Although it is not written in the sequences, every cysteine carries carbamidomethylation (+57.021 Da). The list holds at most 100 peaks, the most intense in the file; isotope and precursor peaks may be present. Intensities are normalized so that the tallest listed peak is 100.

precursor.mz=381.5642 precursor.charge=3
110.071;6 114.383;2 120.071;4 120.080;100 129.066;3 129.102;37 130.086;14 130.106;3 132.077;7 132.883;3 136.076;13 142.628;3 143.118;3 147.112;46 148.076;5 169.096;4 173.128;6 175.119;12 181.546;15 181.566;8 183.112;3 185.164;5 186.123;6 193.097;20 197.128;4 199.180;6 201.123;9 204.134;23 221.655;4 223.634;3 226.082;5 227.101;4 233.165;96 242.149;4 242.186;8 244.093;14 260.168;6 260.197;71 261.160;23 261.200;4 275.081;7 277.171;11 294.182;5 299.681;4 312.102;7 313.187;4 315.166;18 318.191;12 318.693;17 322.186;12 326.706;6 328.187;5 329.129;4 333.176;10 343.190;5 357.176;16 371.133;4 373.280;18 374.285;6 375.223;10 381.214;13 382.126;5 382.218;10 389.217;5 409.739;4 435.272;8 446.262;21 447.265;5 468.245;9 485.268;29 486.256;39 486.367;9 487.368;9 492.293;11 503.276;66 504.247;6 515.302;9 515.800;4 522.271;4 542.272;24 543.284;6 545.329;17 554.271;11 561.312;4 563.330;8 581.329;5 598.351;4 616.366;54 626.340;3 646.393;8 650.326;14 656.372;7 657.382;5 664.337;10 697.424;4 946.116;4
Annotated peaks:
- y1, 147.112
- y2, 204.134
- y3, 333.176
- y4, 446.262
- y4²⁺, 223.634
- y5, 545.329
- y9²⁺, 515.302
- b2, 242.186
- b5, 598.351
- b5²⁺, 299.681
- b6, 697.424
- y1-H2O, 129.102
- y1-NH3, 130.086
- y2-H2O, 186.123
- y3-H2O, 315.166
- b5-NH3, 581.329
- y1-H2O 13C, 130.106
- y4 13C, 447.265
- y9²⁺ 13C, 515.800
ID: LKDIQVLEGK
Match confidence: 0.95
Formula: C51H91N13O16
Calculated monoisotopic mass: 1141.6707 Da
Share of listed intensity explained: 19%
Bond coverage: 7 of 9
From protein: NudC domain-containing protein 1 (Nudcd1, Q6PIP5)
Location: 314-323
Protein's organism: Mus musculus
Precursor neutral mass: 1141.671 Da

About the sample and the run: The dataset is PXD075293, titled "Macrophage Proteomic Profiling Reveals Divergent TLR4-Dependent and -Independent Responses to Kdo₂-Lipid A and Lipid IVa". Taxonomy: Mus musculus. Recorded for this sample: strain: immortalized bone-marrow-derived macrophages (iBMDM); material: cells; genotype: wild type; treatment: Pam3CSK4 priming then transfected Kdo2-lipid A (double stimulation); time: 6 h priming then 24 h transfection. Enzymatic digestion was performed using trypsin. Instrument used: LTQ Orbitrap Elite. Fragmentation used: HCD.